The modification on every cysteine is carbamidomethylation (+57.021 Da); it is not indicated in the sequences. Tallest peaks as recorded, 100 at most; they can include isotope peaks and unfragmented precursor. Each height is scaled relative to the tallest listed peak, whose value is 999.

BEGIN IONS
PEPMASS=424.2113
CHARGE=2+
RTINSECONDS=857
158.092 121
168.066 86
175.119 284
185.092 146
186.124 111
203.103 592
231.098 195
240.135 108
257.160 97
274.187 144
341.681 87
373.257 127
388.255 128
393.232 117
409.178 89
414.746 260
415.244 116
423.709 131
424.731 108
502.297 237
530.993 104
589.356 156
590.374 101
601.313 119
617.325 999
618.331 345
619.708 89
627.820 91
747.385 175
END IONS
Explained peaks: 175.119 = y1 | 274.187 = y2 | 373.257 = y3 | 502.297 = y4 | 617.325 = y5 | 231.098 = b2 | 158.092 = y1-17 | 257.160 = y2-17 | 203.103 = a2 | 618.331 = y5+i
First choice: TEDEVVR
Conf.: 0.99
Modifications: none | Theoretical neutral mass: 846.4083 Da | Mass error: -0.3 ppm | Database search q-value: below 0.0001 | Protein: Uncharacterized protein aq_377 (aq_377, O66699) | Residues: 7-13 | Precursor neutral mass: 846.408 Da

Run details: The material is from Aquifex aeolicus. Recorded for this sample: strain: VF5; material: cells; medium: SME mineral medium with thiosulfate under H2/CO2; time: late exponential phase; extract: total protein extract (5% SDS), S-Trap digestion. The enzyme used for digestion was trypsin. Fragmentation was carried out by HCD, with Q Exactive as the instrument.